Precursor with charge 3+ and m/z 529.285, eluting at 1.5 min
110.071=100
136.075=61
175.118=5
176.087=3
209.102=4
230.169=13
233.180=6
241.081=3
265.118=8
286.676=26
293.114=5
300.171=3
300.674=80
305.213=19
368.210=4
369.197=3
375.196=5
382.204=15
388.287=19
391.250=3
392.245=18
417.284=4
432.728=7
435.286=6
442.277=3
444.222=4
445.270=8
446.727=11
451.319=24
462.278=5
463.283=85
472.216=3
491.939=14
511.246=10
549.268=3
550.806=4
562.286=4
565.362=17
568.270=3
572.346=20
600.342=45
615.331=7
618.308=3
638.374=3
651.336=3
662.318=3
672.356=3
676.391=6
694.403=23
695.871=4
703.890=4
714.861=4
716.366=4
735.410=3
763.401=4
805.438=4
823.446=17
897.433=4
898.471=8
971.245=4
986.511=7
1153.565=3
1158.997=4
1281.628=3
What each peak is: y1 +K(tmtpro) (451.319) | y2 +N (565.362) | y3 +E (694.403) | y4 +E (823.446) | y5 +Y (986.511) | y6++ +H (562.286) | y6+++ (375.196) | b1 +(tmtpro)-S (392.245) | b2 +A (463.283) | b3 +H (600.342) | b3++ (300.674) | b4 +Y (763.401) | b4++ (382.204) | b5++ +E (446.727) | b6++ +E (511.246) | b7++ +N (568.270) | y3-H2O (676.391) | y4-H2O (805.438) | b2-H2O (445.270) | a2 (435.286) | a3 (572.346) | a4 (735.410) | int AH (209.102) | int YE-CO (265.118) | int YE (293.114) | immonium H (110.071) | immonium Y (136.075) | cleaved tag (305.213)
Interpretation: (tmtpro)-SAHYEENK(tmtpro) - 99%
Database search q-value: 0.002
Cleavage: one end was not made by the enzyme
Residues whose order the peaks leave open: none

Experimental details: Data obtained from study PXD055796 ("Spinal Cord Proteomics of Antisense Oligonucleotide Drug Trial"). The biological source of the sample is Homo sapiens. Sample conditions: run type: fraction series; material: spinal cord tissue; extract: high-pH reversed-phase peptide fraction; fraction: 57. Protease for the digest: trypsin. Note that the data were acquired on Orbitrap Astral with HCD fragmentation.